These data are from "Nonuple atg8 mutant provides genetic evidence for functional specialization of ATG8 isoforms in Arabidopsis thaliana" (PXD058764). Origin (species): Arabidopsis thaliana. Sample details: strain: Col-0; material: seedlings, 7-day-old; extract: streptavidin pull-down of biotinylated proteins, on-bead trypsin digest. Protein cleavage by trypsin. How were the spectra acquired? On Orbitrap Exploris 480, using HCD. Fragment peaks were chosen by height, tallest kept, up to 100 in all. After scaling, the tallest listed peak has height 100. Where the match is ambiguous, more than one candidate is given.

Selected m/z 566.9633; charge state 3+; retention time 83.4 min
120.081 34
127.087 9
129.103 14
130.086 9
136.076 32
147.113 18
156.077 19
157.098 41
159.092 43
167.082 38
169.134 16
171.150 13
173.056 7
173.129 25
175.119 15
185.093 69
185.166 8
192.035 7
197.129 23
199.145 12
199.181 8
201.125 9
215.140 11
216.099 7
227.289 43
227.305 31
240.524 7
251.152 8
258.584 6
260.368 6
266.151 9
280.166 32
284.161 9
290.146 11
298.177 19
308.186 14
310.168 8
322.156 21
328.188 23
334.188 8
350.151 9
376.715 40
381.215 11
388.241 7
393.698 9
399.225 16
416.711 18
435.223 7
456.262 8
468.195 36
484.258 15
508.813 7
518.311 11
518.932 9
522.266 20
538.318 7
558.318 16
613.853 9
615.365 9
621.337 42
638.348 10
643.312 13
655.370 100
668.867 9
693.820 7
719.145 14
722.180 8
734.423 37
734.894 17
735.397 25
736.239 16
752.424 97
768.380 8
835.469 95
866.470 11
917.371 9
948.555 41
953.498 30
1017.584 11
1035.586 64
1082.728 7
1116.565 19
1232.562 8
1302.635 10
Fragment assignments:
  156.077 y1 +H
  558.318 y4 +FRV
  655.370 y5 +P
  328.188 y5++
  752.424 y6 +P
  376.715 y6++
  866.470 y7 +N
  953.498 y8 +S
  1116.565 y9 +Y
  1302.635 y10 +W
  197.129 b2 +VP
  284.161 b3 +S
  638.348 y5-NH3
  735.397 y6-NH3
  643.312 y10-NH3++
  266.151 b3-H2O
  169.134 a2
  280.166 int. PSI-H2O
  298.177 int. PSI
  484.258 int. PSIW
  120.081 immonium F
  136.076 immonium Y
  159.092 immonium W
Suggested sequence: VPSIWYSNPPFRVH
ID confidence: 99%
PTMs: none | Chemical formula: C82H115N21O19 | Share of listed intensity explained: 38% | Cleavages seen: 10 of 13 | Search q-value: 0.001 | Termini: one end was not made by the enzyme | Order taken from the database: V1-P2, F11-V13